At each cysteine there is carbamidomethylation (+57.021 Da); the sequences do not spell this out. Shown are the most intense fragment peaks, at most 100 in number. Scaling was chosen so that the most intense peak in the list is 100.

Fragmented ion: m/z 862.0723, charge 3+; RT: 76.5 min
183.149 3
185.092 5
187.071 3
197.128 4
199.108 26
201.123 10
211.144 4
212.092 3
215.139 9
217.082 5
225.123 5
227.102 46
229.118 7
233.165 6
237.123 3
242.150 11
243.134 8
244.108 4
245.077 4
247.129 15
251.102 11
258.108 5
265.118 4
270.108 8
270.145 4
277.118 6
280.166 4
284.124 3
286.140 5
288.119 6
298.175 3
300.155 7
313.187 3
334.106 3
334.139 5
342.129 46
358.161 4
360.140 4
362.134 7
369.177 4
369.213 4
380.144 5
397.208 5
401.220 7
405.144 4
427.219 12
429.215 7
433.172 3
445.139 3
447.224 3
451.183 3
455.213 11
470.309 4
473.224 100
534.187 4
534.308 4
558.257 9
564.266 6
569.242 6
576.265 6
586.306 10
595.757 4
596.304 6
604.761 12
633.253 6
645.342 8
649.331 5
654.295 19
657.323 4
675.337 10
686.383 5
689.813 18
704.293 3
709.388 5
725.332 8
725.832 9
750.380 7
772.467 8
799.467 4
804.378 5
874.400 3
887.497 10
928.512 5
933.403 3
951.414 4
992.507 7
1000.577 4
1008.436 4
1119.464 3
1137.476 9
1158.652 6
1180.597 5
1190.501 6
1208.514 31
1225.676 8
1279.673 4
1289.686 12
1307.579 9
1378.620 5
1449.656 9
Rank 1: ELGFEVEM(ox)GEAVAAVADTYLPEDL
Confidence: high
Other candidates: none in contention
Formula: C114H174N24O42S
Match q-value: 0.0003
Fragment matches: y2+ = 247.129; y4+ = 473.224; y5+ = 586.306; b2+ = 243.134; b3+ = 300.155; b4+ = 447.224; b5+ = 576.265; b6+ = 675.337; b7+ = 804.378; b8+ = 951.414; b9+ = 1008.436; b10+ = 1137.476; b11+ = 1208.514; b12+ = 1307.579; b13+ = 1378.620; b14+ = 1449.656; y2-H2O+ = 229.118; y3-H2O+ = 358.161; y4-H2O+ = 455.213; b2-H2O+ = 225.123; b4-H2O+ = 429.215; b5-H2O+ = 558.257; b6-H2O+ = 657.323; b8-H2O+ = 933.403; b10-H2O+ = 1119.464; b11-H2O+ = 1190.501; a2+ = 215.139; int AVA = 242.150; int GEA = 258.108; int ADT-H2O = 270.108; int VAD = 286.140; int ADT = 288.119; int AVAA = 313.187; int EM(ox)G = 334.106; int GFE = 334.139; int PED = 342.129; int DTY-H2O = 362.134; int DTY = 380.144; int M(ox)GEA = 405.144; int VEM(ox)G = 433.172; int ADTY = 451.183

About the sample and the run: Sample details: organism: SEM1b microbial consortium (Ruminiclostridium thermocellum, Coprothermobacter proteolyticus, Methanothermobacter thermautotrophicus and others); material: cells from culture; medium: spruce cellulose medium; time: 23 h. The digesting enzyme was trypsin. Mass spectrometer Q Exactive, fragmentation HCD.